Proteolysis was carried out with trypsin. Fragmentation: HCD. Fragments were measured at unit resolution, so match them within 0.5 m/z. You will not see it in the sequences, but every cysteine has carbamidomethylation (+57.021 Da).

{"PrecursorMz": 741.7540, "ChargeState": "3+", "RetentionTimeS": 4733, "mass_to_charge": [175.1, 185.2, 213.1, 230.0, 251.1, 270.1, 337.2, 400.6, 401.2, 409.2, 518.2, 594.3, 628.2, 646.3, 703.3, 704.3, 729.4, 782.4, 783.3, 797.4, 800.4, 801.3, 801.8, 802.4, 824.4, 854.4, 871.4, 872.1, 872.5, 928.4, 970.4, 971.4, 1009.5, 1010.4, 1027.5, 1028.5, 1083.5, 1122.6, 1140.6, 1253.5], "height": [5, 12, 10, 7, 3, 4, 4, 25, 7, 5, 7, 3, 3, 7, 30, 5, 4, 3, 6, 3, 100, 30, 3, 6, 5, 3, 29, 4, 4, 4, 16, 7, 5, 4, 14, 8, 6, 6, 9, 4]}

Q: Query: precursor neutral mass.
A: In daltons, 2222.240, from (m/z − 1.00728) × 3.

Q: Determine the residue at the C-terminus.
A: That is arginine (R).

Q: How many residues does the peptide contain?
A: 23 residues in total.

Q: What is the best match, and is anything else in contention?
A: VLSSLQTIQGLLVAPGGAGSQAR
Confidence: 99%

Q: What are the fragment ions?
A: {"175.1": "y1 +R", "518.2": "y5", "646.3": "y7 +GA", "703.3": "y8 +G", "800.4": "y9 +P", "400.6": "y9^2+", "871.4": "y10 +A", "1083.5": "y12 +LV", "213.1": "b2 +VL", "729.4": "b7", "1027.5": "b10 +IQG", "1140.6": "b11 +L", "782.4": "y9-H2O", "783.3": "y9-NH3", "854.4": "y10-NH3", "824.4": "b8-H2O", "1009.5": "b10-H2O", "1122.6": "b11-H2O", "185.2": "a2", "970.4": "y11 or b9", "704.3": "y8 M+1", "801.3": "y9 M+1", "1028.5": "b10 M+1"}

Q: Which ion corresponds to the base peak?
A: The ion observed at m/z 800.4 is y9. It represents the last 9 residues (PGGAGSQAR), charge 1+.

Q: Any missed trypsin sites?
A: Missed cleavages: none.

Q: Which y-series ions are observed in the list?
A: y1, y5, y7, y8, y9, y10 and y12.

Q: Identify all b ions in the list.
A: b2, b7, b10 and b11.